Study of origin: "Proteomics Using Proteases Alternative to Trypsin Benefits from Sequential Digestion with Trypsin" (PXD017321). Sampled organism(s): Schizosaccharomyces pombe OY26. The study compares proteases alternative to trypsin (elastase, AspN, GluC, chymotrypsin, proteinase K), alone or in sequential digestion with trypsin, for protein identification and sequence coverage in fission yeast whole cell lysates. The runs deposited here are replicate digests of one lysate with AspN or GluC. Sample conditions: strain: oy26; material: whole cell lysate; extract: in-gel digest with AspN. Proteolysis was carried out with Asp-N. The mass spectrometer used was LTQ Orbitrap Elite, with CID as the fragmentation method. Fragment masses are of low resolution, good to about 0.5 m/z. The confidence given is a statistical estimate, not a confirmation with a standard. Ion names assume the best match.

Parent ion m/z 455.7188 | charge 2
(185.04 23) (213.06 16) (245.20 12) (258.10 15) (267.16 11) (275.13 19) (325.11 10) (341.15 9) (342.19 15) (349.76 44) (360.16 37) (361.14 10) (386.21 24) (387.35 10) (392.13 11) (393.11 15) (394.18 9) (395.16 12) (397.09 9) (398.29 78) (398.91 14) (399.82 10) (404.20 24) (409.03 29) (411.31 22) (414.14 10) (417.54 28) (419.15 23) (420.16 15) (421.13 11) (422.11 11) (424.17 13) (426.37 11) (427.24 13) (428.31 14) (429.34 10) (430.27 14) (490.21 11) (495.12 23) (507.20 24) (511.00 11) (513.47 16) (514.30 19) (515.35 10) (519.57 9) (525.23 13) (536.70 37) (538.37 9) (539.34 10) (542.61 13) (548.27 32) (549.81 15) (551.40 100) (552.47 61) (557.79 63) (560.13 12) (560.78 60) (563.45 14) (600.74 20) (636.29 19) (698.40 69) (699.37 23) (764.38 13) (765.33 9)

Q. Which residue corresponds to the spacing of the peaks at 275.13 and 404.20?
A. A gap of 129.07 fits glutamate (E), residue mass 129.04.

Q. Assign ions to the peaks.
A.
- 185.04: a2
- 213.06: b2
- 258.10: y2-NH3
- 275.13: y2
- 342.19: b3-H2O
- 349.76: y5²⁺
- 360.16: b3
- 361.14: b3 iso1
- 386.21: y3-H2O
- 398.29: y6²⁺
- 404.20: y3
- 507.20: b4
- 551.40: y4
- 636.29: b5
- 698.40: y5
- 699.37: y5 iso1
- 764.38: b6

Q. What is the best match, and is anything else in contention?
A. DPFFEQK
Certainty: 99%
Not ruled out: nothing close

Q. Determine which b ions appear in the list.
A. b2, b3, b4, b5 and b6.

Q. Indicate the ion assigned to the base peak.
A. The ion observed at m/z 551.40 is y4. It represents the last 4 residues (FEQK), charge 1+.

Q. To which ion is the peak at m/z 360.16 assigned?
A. m/z 360.16 is due to b3, that is, the first 3 residues (DPF), charge 1+.

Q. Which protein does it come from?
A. Damage-control phosphatase SPCC1393.13 (SPCC1393.13, O94725), residues 138 to 144.